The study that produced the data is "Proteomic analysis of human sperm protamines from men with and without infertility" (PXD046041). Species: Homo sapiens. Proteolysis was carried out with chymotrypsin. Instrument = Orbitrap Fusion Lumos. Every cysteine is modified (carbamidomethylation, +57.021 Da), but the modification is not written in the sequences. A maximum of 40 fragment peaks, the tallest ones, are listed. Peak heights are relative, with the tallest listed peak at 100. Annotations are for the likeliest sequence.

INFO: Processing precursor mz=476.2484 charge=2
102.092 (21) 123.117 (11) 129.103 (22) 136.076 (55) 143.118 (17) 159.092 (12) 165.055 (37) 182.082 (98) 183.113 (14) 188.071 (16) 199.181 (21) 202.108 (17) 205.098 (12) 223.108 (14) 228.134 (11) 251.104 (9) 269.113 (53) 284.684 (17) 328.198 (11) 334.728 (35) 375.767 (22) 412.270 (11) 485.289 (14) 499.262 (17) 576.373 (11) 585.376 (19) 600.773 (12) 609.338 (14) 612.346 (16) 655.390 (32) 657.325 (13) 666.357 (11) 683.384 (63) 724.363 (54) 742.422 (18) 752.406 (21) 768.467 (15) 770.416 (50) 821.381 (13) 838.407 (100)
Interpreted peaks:
ion	m/z
y1	182.082
y2	269.113
y5	609.338
y6	724.363
y7	838.407
b2	228.134
b4	499.262
b5	612.346
b6	683.384
b7	770.416
y2-H2O	251.104
y7-NH3	821.381
b6-NH3	666.357
b7-H2O	752.406
a6	655.390
a7	742.422
imm Y	136.076
Match: LNDRLASY
Confidence in the match: 99%
Other candidates: -
Mods: none
Molecular formula: C41H66N12O14
Cleavages seen: 7 of 7
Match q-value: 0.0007
Precursor neutral mass: 950.482 Da
Order taken from the database: none